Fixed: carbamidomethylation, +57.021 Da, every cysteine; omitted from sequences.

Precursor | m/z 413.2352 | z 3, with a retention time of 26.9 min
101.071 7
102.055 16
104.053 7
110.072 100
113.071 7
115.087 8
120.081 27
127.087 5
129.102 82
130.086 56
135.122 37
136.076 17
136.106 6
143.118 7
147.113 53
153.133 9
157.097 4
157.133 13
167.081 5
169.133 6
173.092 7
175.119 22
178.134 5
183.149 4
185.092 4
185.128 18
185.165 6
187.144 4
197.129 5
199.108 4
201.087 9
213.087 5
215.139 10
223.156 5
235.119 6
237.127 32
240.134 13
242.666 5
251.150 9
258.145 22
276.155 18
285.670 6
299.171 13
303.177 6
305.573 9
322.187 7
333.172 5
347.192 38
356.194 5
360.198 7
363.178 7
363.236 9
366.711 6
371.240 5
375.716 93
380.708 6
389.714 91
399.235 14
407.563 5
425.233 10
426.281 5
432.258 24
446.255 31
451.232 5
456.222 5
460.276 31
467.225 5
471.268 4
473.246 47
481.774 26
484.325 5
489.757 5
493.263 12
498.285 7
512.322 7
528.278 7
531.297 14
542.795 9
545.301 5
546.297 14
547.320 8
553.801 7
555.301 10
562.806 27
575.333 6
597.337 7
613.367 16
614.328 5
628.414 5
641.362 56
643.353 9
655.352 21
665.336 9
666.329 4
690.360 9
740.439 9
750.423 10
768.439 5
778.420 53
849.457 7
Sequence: LERLEHLAEK
Confidence: 99%
Theoretical neutral mass: 1236.6826 Da | Explained intensity: 57% | Bond coverage: 9 of 9 | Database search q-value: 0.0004 | From protein: Alpha-actinin-2 (Actn2, Q9JI91) | Measured neutral mass: 1236.684 Da | Order taken from the database: none
Peak labels: 102.06 = imm(E), 110.07 = imm(H), 129.10 = y1-H2O, 130.09 = y1-NH3, 147.11 = y1, 157.13 = internal LA-CO, 173.09 = internal AE-CO, 185.13 = internal LA, 201.09 = internal AE, 215.14 = a2, 223.16 = internal HL-CO, 251.15 = internal HL, 258.15 = y2-H2O, 276.16 = y2, 299.17 = y5²⁺, 322.19 = internal HLA, 347.19 = y3, 371.24 = a3, 380.71 = b6-H2O²⁺, 389.71 = b6²⁺, 399.24 = b3, 407.56 = p-NH3³⁺, 446.26 = b7²⁺, 451.23 = internal EHLA, 460.28 = y4, 481.77 = b8²⁺, 484.33 = a4, 498.29 = y8²⁺, 512.32 = b4, 528.28 = internal ERLE, 546.30 = b9²⁺, 553.80 = y9-H2O²⁺, 562.81 = y9²⁺, 597.34 = y5, 613.37 = a5, 641.36 = b5, 750.42 = a6, 778.42 = b6

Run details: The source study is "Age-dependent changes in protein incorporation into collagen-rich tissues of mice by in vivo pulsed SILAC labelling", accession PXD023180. This one is from Mus musculus. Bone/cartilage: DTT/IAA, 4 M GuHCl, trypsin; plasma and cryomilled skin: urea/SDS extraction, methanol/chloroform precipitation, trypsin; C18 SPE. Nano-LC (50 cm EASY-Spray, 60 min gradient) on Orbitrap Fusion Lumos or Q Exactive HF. Recorded for this sample: treatment: pulsed SILAC heavy lysine diet. Enzymatic digestion was performed using trypsin. Fragmentation was done with HCD.